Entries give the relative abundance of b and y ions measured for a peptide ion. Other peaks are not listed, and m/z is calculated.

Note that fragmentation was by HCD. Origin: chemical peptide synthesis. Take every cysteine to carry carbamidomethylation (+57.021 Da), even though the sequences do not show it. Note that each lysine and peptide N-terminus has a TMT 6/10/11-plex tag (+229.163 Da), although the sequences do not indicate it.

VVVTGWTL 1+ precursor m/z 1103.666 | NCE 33
233.150	20	y2
329.239	649	b1
428.307	999	b2
527.375	799	b3
628.423	430	b4
685.445	460	b5
871.524	230	b6
972.572	130	b7

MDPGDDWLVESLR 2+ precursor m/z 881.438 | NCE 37
175.119	180	y1
288.203	30	y2
361.211	160	b1
375.235	160	y3
476.238	999	b2
504.278	40	y4
603.346	40	y5
630.312	10	b4
716.430	30	y6
745.339	110	b5
860.366	250	b6
902.509	340	y7
1017.536	160	y8
1046.445	100	b7
1132.563	20	y9
1159.529	70	b8
1189.585	20	y10
1258.598	30	b9
1286.638	609	y11
1387.640	20	b10
1401.664	30	y12

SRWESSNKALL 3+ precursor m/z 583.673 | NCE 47
132.102	300	y1
237.155	814	b2++
245.186	243	y2
317.202	471	b1
330.195	43	b3++
394.716	385	b4++
438.232	143	b5++
473.303	485	b2
481.748	143	b6++
538.770	514	b7++
673.481	157	y4
716.909	157	y10++
717.399	285	b8++
787.524	71	y5
788.425	257	b4
874.556	71	y6
875.457	71	b5
961.588	100	y7
962.489	114	b6
1076.532	999	b7

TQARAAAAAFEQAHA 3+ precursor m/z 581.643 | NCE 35
227.114	959	y2
298.151	150	y3
379.230	80	b5++
414.748	10	b6++
426.210	20	y4
450.267	20	b7++
485.785	70	b8++
521.304	350	b9++
530.314	50	b3
555.252	20	y5
594.838	420	b10++
659.359	749	b11++
702.321	10	y6
723.389	999	b12++
758.907	500	b13++
773.358	10	y7
844.395	10	y8
1041.600	20	b9
1188.669	10	b10
1317.711	40	b11

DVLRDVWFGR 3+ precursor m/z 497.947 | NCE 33
175.119	410	y1
232.140	120	y2
283.148	60	y4++
345.197	539	b1
357.229	460	b4++
379.209	420	y3
414.742	899	b5++
444.266	410	b2
464.277	220	b6++
468.246	40	y7++
524.788	100	y8++
557.316	509	b7++
565.288	649	y4
574.322	999	y9++
630.851	360	b8++
659.361	460	b9++
664.357	300	y5
779.383	240	y6

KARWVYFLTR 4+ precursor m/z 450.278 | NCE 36
175.119	999	y1
272.194	300	b3+++
276.167	300	y2
294.218	70	b1++
329.736	110	b2++
334.220	90	b4+++
367.243	140	b5+++
389.251	699	y3
407.787	210	b3++
421.597	190	b6+++
470.620	250	b7+++
500.826	90	b4++
508.315	60	b8+++
536.319	979	y4
550.361	160	b5++
631.892	250	b6++
699.382	599	y5
705.427	210	b7++
798.451	90	y6

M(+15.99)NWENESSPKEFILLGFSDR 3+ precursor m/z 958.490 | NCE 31
175.119	999	y1
377.206	136	b1
491.249	91	b2
524.246	91	y4
581.268	318	y5
677.328	136	b3
694.352	182	y6
806.370	136	b4
807.436	272	y7
825.974	908	y12++
839.419	136	b10++
869.490	318	y13++
903.940	136	b11++
913.006	590	y14++
920.520	136	y8
977.474	182	b12++
1034.016	272	b13++
1034.549	590	y16++
1049.456	136	b6
1067.588	227	y9
1090.559	318	b14++
1099.071	136	y17++
1136.488	91	b7
1147.101	272	b15++
1175.611	91	b16++
1192.110	182	y18++
1196.631	136	y10
1223.520	136	b8
1249.132	363	y19++
1350.175	318	b19++

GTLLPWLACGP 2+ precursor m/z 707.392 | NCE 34
116.071	170	y1
173.092	360	y2
333.123	230	y3
388.239	40	b2
404.160	30	y4
501.323	220	b3
614.407	999	b4
711.460	50	b5
800.376	30	y7
897.540	519	b6
1010.624	210	b7
1081.661	240	b8
1241.691	40	b9

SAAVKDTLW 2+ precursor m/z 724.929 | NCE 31
205.097	30	y1
317.202	90	b1
318.181	20	y2
388.239	70	b2
458.305	90	b5++
459.276	100	b3
515.818	999	b6++
558.345	120	b4
566.342	519	b7++
622.884	769	b8++
891.514	150	y5
990.582	100	y6
1030.630	20	b6
1061.619	100	y7
1131.677	20	b7
1132.656	120	y8
1244.761	20	b8